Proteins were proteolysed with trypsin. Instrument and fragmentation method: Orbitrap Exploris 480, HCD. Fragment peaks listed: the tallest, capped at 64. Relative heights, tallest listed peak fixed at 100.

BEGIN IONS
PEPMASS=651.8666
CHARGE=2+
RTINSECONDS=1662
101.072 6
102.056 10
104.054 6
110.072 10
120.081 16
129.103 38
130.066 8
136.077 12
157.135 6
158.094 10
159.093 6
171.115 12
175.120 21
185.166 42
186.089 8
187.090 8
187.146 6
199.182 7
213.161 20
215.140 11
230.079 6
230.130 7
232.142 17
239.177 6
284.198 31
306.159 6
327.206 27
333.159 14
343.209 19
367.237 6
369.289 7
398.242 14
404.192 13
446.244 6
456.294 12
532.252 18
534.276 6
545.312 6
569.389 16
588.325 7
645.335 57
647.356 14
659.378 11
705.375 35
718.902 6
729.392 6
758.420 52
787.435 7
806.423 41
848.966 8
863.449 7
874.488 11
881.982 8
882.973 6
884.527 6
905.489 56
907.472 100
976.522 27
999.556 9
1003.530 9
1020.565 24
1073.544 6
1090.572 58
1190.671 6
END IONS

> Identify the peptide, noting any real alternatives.
LVNAFILQGDGR (near certain)

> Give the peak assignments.
175.12,y1
232.14,y2
404.19,y4
532.25,y5
645.34,y6
758.42,y7
905.49,y8
976.52,y9
1090.57,y10
213.16,b2
327.21,b3
398.24,b4
545.31,b5
158.09,y1-NH3
1073.54,y10-NH3
185.17,a2
186.09,internal NA
230.08,internal GDG
333.16,internal NAF
446.24,internal NAFI
101.07,immonium Q
120.08,immonium F
Probably co-isolated: LGLITTGGTIAMR/2 at m/z 652.38, with b2 171.12, b3 284.20, y2 306.16, y7 705.38, y8 806.42, y9 907.47, y12 1190.67